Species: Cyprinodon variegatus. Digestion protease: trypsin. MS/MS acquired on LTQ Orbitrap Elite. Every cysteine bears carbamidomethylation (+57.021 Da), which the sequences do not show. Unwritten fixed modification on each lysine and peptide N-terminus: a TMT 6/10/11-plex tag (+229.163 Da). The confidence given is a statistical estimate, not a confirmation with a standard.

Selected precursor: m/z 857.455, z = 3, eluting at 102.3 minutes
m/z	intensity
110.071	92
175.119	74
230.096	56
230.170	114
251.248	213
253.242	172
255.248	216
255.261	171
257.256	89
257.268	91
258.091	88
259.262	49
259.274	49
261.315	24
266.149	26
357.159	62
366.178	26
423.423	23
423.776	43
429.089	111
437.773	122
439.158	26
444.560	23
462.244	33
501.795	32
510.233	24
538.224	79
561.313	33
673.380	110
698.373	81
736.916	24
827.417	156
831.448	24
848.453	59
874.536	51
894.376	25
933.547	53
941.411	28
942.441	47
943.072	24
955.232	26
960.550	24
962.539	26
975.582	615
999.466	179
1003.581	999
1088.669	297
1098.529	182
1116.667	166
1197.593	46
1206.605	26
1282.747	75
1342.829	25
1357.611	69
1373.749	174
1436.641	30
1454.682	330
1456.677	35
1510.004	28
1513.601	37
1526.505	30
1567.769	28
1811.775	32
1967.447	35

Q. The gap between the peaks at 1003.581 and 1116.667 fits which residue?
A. That is a gap of 113.086, so it matches leucine or isoleucine (L/I) (residue mass 113.084).

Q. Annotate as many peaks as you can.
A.
y1 +R 175.119
y3 +WT 462.244
y4 +V 561.313
y5 +H 698.373
y6 +E 827.417
y7 +D 942.441
y8 +G 999.466
y9 +V 1098.529
y10 +V 1197.593
y12 +PC 1454.682
y13 +I 1567.769
b4 874.536
b4^2 437.773
b5 +E 1003.581
b6 +I 1116.667
b8 +PC 1373.749
b9^2 +V 736.916
a5 975.582
a6 1088.669
int. PC-28 230.096
int. PC 258.091
int. PCV 357.159
int. EHV 366.178
int. GDEH 439.158
Imm-H 110.071
tag ion 230.170

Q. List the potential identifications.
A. GKTEEIPCVVGDEHVWTR [near certain]

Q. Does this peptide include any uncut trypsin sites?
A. 1 skipped, after K2.